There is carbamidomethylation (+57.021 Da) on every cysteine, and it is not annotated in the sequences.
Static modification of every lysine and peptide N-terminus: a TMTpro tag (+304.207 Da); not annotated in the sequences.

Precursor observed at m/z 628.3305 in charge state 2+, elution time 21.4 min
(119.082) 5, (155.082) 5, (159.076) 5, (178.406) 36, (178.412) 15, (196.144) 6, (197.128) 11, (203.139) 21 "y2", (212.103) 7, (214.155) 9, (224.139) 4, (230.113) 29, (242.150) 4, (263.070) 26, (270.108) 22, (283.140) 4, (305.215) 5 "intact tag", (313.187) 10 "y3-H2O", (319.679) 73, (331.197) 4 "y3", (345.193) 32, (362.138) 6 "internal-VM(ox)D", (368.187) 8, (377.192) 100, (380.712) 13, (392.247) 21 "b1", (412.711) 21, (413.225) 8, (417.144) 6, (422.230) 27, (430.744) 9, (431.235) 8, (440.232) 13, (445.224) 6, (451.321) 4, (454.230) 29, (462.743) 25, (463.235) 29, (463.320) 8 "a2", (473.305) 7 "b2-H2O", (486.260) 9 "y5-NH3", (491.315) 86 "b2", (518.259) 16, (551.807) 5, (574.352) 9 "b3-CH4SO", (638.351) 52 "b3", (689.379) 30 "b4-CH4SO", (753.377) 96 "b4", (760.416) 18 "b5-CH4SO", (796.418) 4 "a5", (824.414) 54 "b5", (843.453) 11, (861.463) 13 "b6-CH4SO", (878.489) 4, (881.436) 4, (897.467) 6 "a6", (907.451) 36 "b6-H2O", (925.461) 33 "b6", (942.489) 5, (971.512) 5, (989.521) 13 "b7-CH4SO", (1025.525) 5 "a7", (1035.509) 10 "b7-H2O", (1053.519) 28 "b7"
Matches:
1. SVM(ox)DATQIA: very high, 99%
Calculated monoisotopic mass: 1254.6450 Da
Precursor mass error: +1.1 ppm
Cleavages seen: 7 of 8
Protein's organism: Homo sapiens
Residues whose order the peaks leave open: I8-A9

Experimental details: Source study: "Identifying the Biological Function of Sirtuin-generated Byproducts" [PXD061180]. Source organism: Homo sapiens. Recorded for this sample: strain: HCT116; material: cell lysate; extract: soluble fraction after 48-58 °C heat gradient; multiplexed treatments: water control, O-acetyl-ADP-ribose, ADP-ribose, nicotinamide, NAD, AMP (1 mM each). enzyme=trypsin. Acquisition details: instrument Orbitrap Fusion Lumos, fragmentation HCD.